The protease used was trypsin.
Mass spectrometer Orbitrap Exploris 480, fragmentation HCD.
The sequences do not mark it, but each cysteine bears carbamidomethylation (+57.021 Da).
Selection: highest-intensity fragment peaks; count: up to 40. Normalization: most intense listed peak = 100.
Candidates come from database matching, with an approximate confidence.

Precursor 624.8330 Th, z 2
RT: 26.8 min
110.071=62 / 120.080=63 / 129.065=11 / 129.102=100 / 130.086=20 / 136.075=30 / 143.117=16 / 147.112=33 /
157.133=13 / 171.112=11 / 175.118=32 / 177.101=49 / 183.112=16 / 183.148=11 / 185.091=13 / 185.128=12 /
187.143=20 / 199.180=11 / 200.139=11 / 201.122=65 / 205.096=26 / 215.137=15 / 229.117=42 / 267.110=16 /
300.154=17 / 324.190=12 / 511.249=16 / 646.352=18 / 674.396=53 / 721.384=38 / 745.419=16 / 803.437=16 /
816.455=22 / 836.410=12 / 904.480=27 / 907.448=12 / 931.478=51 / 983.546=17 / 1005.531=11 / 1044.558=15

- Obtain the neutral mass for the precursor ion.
  That works out to 1247.651 Da: (m/z − 1.00728) × 2.

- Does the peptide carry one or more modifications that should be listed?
  No.

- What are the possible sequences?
  GFIDAVNDAAKK [0.99]

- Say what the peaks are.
  120.080 (imm. F), 129.102 (y1-H2O), 130.086 (y1-NH3), 147.112 (y1), 177.101 (a2), 205.096 (b2), 300.154 (int(IDA)), 646.352 (y6), 745.419 (y7), 816.455 (y8), 931.478 (y9), 1044.558 (y10)

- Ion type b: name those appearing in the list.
  b2.